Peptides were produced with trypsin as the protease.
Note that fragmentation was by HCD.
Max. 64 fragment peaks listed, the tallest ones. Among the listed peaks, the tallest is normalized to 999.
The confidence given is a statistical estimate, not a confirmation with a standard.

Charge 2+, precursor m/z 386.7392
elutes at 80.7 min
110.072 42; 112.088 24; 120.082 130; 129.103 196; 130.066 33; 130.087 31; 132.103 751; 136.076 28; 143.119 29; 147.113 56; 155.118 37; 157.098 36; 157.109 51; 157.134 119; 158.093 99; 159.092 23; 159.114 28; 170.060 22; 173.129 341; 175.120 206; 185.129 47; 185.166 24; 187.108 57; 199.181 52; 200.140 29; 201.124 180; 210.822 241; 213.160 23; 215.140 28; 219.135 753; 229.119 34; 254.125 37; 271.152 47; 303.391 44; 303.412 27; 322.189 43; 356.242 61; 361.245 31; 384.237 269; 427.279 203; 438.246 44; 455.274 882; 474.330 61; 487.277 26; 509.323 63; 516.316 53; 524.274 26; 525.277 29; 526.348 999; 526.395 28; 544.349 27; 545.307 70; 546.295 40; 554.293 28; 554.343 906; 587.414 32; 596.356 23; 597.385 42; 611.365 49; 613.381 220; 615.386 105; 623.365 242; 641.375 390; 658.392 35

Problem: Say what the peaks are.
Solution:
m/z 526.348: a5
m/z 554.343: b5
m/z 455.274: b4
m/z 219.135: y2
m/z 132.103: y1
m/z 641.375: b6
m/z 384.237: b3
m/z 623.365: b6-H2O
m/z 613.381: a6
m/z 427.279: a4
m/z 201.124: y2-H2O
m/z 157.134: int. LA-CO
m/z 356.242: a3
m/z 187.108: int. VS
m/z 271.152: b2
m/z 185.129: int. LA
m/z 438.246: b4-NH3
m/z 254.125: b2-NH3
m/z 159.114: int. VS-CO
m/z 112.088: immonium R-NH3

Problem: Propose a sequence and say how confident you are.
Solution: RNLAVSL [0.95]

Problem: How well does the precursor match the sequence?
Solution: Error +4.6 ppm vs. calculated m/z 386.7374.

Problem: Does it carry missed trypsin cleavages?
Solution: Missed cleavage count: 1; located after R1.

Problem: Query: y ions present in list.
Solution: y1 and y2.